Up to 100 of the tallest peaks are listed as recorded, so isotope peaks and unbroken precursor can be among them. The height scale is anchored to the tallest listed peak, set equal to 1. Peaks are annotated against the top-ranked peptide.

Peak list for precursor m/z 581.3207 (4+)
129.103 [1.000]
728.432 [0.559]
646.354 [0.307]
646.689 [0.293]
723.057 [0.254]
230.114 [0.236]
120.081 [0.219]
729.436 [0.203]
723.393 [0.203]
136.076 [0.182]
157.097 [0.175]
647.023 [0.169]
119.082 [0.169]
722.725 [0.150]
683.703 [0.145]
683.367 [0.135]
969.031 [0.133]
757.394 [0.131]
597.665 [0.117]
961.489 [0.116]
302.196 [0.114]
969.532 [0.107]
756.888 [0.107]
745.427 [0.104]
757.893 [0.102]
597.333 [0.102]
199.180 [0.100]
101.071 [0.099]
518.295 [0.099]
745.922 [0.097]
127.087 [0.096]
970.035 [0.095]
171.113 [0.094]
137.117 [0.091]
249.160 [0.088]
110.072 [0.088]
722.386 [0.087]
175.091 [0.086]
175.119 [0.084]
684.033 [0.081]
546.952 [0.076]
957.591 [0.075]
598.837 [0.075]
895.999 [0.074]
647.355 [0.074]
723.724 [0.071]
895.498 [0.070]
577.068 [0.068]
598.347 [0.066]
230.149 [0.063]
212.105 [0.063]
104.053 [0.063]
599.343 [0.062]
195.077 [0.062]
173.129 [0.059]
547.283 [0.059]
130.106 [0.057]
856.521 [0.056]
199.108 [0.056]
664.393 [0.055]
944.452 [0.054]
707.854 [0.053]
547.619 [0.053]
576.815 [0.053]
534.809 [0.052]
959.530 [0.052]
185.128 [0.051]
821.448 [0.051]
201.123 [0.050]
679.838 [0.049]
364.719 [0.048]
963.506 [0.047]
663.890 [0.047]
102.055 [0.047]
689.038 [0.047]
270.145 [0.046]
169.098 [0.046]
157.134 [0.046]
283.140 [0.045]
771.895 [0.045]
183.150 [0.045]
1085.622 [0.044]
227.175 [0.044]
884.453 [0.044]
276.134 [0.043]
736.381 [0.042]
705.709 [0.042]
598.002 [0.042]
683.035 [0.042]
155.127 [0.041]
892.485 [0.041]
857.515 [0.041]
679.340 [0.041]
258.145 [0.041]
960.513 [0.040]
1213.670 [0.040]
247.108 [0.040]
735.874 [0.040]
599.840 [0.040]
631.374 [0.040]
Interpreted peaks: a2 = 129.103, y6 = 728.432, y16^3 = 646.354, y16^3 13C = 646.689, y18^3 13C = 723.057, int. TQ = 230.114, immonium F = 120.081, y6 13C = 729.436, y18^3 13C2 = 723.393, immonium Y = 136.076, b2 = 157.097, y16^3 13C2 = 647.023, y18^3 = 722.725, y16^2 = 969.031, y15^3 13C = 597.665, y16^2 13C = 969.532, y12^2 = 745.427, y15^3 = 597.333, immonium Q = 101.071, y4 = 518.295, y16^2 13C2 = 970.035, y1 = 175.119, y10-NH3^2 = 598.837, y15^2 13C = 895.999, y16^3 13C3 = 647.355, y18^3 13C3 = 723.724, y15^2 = 895.498, prec-NH3^4 = 577.068, y10-H2O^2 = 598.347, a3 = 230.149, int. TQ-H2O = 212.105, y10-NH3^2 13C = 599.343, int. VT-CO = 173.129, a2 13C = 130.106, y7 = 856.521, y11^2 13C = 664.393, prec-H2O^4 = 576.815, y9-NH3^2 = 534.809, int. VT = 201.123, y6^2 = 364.719, y11^2 = 663.890, immonium E = 102.055, y17^3 = 689.038, y9 = 1085.622, int. QF = 276.134, y15^3 13C2 = 598.002, b3 = 258.145, y16-NH3^2 = 960.513, y10-NH3^2 13C2 = 599.840, y5 = 631.374
Likeliest peptide: GVTQFGN(+0.98)KYIQQTKPLTLER, 98%
Modified residues: deamidation on N7 | Elemental formula: C104H168N28O32 | Calculated mass: 2321.2379 Da | Precursor mass error: +6.8 ppm | From protein: Cleavage and polyadenylation specificity factor subunit 5 (NUDT21, O43809) | Precursor neutral mass: 2321.254 Da

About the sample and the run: Sample origin: Homo sapiens. Recorded for this sample: extract: whole proteome; method: triplex SILAC (light/medium/heavy), basic reversed-phase fractionation, Q Exactive; silac mix: light DMSO, medium lenalidomide 1 uM, heavy lenalidomide 10 uM; fraction: 11. Digestion was done with trypsin. MS/MS fragmentation: HCD.